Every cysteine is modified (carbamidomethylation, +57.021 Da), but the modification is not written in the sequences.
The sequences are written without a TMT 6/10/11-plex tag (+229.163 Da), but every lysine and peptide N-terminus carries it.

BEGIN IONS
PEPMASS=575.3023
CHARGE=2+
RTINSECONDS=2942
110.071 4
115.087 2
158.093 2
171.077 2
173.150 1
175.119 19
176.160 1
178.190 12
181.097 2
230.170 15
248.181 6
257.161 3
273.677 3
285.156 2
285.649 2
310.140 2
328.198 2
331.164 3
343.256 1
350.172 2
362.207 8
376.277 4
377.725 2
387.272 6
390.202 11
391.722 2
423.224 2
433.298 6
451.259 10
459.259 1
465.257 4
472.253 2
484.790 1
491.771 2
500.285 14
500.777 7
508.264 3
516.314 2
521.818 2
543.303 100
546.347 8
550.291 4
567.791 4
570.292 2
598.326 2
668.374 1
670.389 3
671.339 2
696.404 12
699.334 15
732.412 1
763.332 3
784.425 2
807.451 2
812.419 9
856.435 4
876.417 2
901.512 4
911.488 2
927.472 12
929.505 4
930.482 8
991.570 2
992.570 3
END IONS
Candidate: CPM[+15.9949]ELVR [90%]
Mods: oxidation on M3; Elemental formula: C45[13C]4H85N12[15N]O14S2; Precursor error: +1.4 ppm; Explained intensity: 55%; Cleavages seen: 5 of 6; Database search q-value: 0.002; Source protein: Signal transducer and activator of transcription 5B (STAT5B, P51692); Neutral mass: 1148.590 Da
Explained peaks: 158.093 = y1-NH3 | 175.119 = y1 | 230.170 = whole tag | 257.161 = y2-NH3 | 362.207 = a1 | 387.272 = y3 | 390.202 = b1 | 459.259 = a2 | 516.314 = y4 | 543.303 = prec-CH4SO²⁺ | 570.292 = b3-CH4SO | 696.404 = y6-CH4SO | 699.334 = b4-CH4SO | 763.332 = b4 | 812.419 = b5-CH4SO | 876.417 = b5 | 911.488 = b6-CH4SO

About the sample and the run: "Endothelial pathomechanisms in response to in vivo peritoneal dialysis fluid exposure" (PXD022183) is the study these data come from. Sample organism: Homo sapiens. The study examines how exposure to conventional glucose-based peritoneal dialysis fluid changes the proteome of peritoneal vascular endothelium. Omental arterioles were micro-dissected from biopsies of children on peritoneal dialysis and of age-matched controls with normal renal function, then compared by TMT multiplexed proteomics; a parallel in vitro endothelial cell model tested dialysis fluid with and without alanyl-glutamine. Enzyme used for proteolysis: trypsin. Which instrument and fragmentation? Q Exactive and HCD.